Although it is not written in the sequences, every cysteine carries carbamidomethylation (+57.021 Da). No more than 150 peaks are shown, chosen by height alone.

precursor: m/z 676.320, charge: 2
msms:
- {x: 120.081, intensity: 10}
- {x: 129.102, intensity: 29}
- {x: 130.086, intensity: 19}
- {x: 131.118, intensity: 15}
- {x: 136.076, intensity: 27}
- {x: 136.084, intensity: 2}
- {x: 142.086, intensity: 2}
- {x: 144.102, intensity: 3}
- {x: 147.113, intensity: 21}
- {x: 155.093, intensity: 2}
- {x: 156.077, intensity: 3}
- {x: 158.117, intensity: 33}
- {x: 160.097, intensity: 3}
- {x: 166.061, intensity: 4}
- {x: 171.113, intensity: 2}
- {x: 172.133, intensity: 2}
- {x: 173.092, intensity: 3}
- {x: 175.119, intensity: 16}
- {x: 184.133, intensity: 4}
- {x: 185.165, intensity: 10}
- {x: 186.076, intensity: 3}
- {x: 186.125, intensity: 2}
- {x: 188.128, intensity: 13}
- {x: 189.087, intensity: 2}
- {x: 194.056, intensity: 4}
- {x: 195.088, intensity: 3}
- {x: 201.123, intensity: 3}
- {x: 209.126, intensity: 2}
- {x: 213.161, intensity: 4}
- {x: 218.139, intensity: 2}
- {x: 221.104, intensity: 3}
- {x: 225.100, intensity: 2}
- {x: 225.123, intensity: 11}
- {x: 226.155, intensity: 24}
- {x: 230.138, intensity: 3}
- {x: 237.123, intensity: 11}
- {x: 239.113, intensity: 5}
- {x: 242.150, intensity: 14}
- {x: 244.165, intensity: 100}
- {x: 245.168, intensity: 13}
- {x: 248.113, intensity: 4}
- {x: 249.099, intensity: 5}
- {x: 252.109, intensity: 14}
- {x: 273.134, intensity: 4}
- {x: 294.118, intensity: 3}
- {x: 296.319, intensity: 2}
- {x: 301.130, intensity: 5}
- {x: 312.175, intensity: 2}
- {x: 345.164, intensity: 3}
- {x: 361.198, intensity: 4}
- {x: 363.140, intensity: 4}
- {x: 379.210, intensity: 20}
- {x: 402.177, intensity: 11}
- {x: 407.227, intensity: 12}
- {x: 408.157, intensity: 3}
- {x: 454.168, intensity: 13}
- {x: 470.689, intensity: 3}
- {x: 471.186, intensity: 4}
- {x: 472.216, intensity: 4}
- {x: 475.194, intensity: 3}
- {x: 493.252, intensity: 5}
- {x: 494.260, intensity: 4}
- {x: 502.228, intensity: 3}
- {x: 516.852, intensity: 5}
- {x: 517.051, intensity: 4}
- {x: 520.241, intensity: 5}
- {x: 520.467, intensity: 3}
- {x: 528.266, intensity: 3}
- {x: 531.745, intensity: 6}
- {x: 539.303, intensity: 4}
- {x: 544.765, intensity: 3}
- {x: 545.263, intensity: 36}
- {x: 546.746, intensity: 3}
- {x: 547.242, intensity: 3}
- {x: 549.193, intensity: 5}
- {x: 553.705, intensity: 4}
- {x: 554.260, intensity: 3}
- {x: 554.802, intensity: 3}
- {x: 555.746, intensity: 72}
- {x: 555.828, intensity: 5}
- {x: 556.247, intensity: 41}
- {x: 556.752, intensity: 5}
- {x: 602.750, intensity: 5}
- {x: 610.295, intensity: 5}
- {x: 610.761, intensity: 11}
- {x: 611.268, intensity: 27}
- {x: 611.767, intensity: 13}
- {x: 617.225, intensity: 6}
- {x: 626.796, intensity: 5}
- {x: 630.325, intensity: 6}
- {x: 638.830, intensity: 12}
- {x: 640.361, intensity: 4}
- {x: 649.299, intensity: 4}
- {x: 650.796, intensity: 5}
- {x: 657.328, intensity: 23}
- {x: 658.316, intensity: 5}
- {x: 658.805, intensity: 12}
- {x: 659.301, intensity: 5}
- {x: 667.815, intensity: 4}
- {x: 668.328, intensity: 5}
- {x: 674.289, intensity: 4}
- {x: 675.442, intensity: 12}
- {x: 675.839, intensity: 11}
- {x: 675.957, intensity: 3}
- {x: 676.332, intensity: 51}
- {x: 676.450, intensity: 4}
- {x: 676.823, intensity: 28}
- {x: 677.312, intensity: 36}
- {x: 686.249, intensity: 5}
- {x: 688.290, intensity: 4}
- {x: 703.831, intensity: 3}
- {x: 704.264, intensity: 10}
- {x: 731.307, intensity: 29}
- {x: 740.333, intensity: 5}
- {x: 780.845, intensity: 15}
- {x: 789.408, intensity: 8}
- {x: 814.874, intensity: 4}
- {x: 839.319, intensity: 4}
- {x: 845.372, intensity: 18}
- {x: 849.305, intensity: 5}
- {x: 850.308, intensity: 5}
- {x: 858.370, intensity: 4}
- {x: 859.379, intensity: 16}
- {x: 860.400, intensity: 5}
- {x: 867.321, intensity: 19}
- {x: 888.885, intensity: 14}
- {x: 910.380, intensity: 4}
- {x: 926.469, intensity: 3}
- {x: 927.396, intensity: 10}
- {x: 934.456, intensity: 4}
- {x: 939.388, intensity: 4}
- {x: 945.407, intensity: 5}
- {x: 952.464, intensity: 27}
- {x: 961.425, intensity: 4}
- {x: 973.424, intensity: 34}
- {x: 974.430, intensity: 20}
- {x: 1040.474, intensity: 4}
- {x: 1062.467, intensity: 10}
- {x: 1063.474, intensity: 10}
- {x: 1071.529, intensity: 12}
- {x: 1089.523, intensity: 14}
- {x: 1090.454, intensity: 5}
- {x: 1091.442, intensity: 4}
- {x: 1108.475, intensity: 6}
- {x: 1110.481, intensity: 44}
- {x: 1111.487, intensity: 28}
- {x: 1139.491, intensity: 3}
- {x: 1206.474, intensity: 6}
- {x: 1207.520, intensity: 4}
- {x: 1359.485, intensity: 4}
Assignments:
- y_1 +K, 147.113
- y_2 +P, 244.165
- y_3 +Y, 407.227
- y_5 +YS, 657.328
- y_7 +SD, 859.379
- y_8 +N, 973.424
- y_9 +H, 1110.481
- y_9++, 555.746
- b_2 +IQ, 242.150
- b_3 +H, 379.210
- b_4 +N, 493.252
- b_7 +SDY, 858.370
- b_8 +S, 945.407
- b_9 +Y, 1108.475
- y_1-H2O, 129.102
- y_1-NH3, 130.086
- y_2-H2O, 226.155
- y_9-H2O++, 546.746
- y_10-H2O++, 610.761
- y_10-NH3++, 611.268
- b_2-NH3, 225.123
- b_3-H2O, 361.198
- b_8-H2O, 927.396
- b_9-H2O, 1090.454
- b_9-NH3, 1091.442
- HN internal, 252.109
- HNSD internal, 454.168
- imm. Y, 136.076
- y_2 M+1, 245.168
- y_9-H2O++ M+1, 547.242
- y_9++ M+1, 556.247
- y_9++ M+2, 556.752
- y_10-NH3++ M+1, 611.767
- y_8 M+1, 974.430
- y_9 M+1, 1111.487
Rank 1: IQHNSDYSYPK
Certainty: 0.90
Mods: none; Molecular formula: C60H86N16O20; Explained intensity: 46%; Bonds covered: 8 of 10; Taxon: Homo sapiens; Neutral mass: 1350.625 Da

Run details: Biological source: Homo sapiens. Sample details: run type: fraction series; strain: HEK293; material: cells; dose: 250 µg peptide; fraction: 06. Proteolysis was carried out with trypsin. MS/MS fragmentation: HCD.